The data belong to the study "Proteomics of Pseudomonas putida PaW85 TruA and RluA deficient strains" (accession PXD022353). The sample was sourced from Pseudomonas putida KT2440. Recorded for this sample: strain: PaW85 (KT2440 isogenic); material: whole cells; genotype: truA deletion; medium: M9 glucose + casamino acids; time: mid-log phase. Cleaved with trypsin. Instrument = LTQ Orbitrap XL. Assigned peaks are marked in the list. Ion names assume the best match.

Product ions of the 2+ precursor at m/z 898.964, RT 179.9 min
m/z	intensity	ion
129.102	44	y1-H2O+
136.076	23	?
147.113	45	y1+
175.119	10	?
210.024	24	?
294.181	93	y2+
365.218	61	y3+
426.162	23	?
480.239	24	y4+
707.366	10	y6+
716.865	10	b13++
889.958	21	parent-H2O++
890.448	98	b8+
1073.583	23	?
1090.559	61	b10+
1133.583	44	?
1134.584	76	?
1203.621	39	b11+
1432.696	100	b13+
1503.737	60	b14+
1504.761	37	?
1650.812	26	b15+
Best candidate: RAVEGTEFSILNDAFK (0.90)
Mods: none; Formula: C80H125N21O26; Calculated monoisotopic mass: 1795.9105 Da; Matched intensity: 73%; Organism: Pseudomonas putida; Observed mass: 1795.913 Da